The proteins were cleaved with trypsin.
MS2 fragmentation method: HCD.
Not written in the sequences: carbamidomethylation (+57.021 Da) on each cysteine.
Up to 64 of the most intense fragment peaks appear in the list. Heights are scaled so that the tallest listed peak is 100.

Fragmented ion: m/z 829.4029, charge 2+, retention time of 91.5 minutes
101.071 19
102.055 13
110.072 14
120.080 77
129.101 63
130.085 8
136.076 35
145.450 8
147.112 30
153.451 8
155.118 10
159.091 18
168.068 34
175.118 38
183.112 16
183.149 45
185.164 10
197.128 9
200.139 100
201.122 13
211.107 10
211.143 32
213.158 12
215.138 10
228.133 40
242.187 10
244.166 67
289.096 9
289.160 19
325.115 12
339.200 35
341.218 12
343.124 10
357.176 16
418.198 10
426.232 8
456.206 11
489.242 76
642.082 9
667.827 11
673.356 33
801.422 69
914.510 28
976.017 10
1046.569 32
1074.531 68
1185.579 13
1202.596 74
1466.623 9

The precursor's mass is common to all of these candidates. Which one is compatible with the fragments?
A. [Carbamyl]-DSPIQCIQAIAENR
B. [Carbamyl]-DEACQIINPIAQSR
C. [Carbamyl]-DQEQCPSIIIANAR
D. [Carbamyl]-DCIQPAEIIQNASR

It is A, [Carbamyl]-DSPIQCIQAIAENR.

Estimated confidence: 99%
Peaks accounted for:
489.242 y4+
1202.596 y10+
801.422 y7+
1074.531 y9+
175.118 y1+
339.200 internal-PIQ
673.356 y6+
914.510 y8+
289.160 y2+
101.071 imm. Q
1185.579 y10-NH3+
102.055 imm. E
325.115 b3-H2O+
456.206 b4+
343.124 b3+
418.198 y3+
426.232 internal-SPIQ